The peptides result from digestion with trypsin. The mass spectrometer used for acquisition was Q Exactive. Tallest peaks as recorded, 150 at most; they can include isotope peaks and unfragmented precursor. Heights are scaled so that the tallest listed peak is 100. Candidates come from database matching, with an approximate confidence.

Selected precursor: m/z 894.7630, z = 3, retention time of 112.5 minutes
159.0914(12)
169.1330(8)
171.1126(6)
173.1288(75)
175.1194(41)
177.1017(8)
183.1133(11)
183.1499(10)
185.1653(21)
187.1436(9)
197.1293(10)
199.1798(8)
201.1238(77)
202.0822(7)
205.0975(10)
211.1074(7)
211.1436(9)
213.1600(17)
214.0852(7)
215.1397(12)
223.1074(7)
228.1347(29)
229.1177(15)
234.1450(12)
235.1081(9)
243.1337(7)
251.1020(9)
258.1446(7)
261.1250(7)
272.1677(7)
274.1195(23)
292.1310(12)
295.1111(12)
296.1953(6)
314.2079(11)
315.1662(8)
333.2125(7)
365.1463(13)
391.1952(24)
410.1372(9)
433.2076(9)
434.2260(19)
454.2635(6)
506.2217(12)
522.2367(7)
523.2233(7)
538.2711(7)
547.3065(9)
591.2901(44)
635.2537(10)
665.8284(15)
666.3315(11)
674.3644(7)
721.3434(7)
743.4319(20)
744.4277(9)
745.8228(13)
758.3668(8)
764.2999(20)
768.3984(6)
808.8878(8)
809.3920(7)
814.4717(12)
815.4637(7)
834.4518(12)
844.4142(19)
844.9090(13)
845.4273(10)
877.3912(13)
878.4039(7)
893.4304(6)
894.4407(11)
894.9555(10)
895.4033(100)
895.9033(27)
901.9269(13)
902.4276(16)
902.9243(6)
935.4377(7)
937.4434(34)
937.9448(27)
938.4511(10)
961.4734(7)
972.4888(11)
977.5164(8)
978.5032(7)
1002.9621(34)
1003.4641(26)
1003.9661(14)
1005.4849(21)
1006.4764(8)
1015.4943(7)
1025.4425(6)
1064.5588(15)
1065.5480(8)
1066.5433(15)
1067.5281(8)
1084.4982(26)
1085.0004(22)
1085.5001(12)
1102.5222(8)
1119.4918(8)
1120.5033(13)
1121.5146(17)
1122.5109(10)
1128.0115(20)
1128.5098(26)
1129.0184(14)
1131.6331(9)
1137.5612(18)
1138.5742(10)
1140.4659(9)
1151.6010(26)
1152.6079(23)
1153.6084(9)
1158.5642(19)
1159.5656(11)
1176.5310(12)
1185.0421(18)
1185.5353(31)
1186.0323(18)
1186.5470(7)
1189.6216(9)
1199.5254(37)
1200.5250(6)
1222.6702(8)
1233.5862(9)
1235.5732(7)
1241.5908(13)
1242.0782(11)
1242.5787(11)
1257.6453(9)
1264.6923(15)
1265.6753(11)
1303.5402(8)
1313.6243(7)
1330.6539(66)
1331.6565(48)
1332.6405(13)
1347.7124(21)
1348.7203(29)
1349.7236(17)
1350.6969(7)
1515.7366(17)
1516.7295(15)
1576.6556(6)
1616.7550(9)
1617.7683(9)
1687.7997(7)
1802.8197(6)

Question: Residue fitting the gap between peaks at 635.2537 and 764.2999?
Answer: A gap of 129.0462 fits glutamate (E), residue mass 129.0426.

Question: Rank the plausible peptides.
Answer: SLLNSYMADATGQPLDKIEEDTDR
Confidence: confident, 99%
Alternative assignments: n/a

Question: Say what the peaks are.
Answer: 173.1288: a2, 175.1194: y1, 183.1133: b2-H2O, 183.1499: int. PL-CO, 201.1238: b2, 202.0822: int. NS, 211.1436: int. PL, 215.1397: int. IE-CO, 223.1074: int. SY-CO, 228.1347: int. LN, 229.1177: int. LD, 243.1337: int. IE, 251.1020: int. SY, 295.1111: int. YM, 296.1953: b3-H2O, 314.2079: b3, 315.1662: int. LNS, 365.1463: int. NSY, 391.1952: y3, 454.2635: int. PLDK, 506.2217: y4, 635.2537: y5, 665.8284: y11++, 666.3315: y11++ isotope, 721.3434: y12-NH3++, 758.3668: y13++, 764.2999: y6, 808.8878: y14++, 809.3920: y14++ isotope, 844.4142: y15++, 844.9090: y15++ isotope, 877.3912: y7, 901.9269: y16++, 902.4276: y16++ isotope, 902.9243: y16++ 2nd isotope, 937.4434: y17++, 937.9448: y17++ isotope, 938.4511: y17++ 2nd isotope, 1002.9621: y18++, 1003.4641: y18++ isotope, 1003.9661: y18++ 2nd isotope, 1005.4849: y8, 1015.4943: b19-H2O++, 1084.4982: y19++, 1085.0004: y19++ isotope, 1085.5001: y19++ 2nd isotope, 1119.4918: y20-NH3++, 1120.5033: y9, 1121.5146: y9 isotope, 1122.5109: y9 2nd isotope, 1128.0115: y20++, 1128.5098: y20++ isotope, 1129.0184: y20++ 2nd isotope, 1176.5310: y21-NH3++, 1185.0421: y21++, 1185.5353: y21++ isotope, 1186.0323: y21++ 2nd isotope, 1233.5862: y10, 1241.5908: y22++, 1313.6243: y11-NH3, 1330.6539: y11, 1331.6565: y11 isotope, 1515.7366: y13, 1516.7295: y13 isotope, 1616.7550: y14, 1617.7683: y14 isotope, 1687.7997: y15, 1802.8197: y16

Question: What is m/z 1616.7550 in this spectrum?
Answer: Peak m/z 1616.7550 -> y14: the last 14 residues (TGQPLDKIEEDTDR), charge 1+.

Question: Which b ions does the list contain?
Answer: b2 and b3.

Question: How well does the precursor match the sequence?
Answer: The deviation from the calculated m/z of 894.7570 is +6.8 ppm.

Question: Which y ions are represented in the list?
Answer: y1, y3, y4, y5, y6, y7, y8, y9, y10, y11, y13, y14, y15, y16, y17, y18, y19, y20, y21 and y22.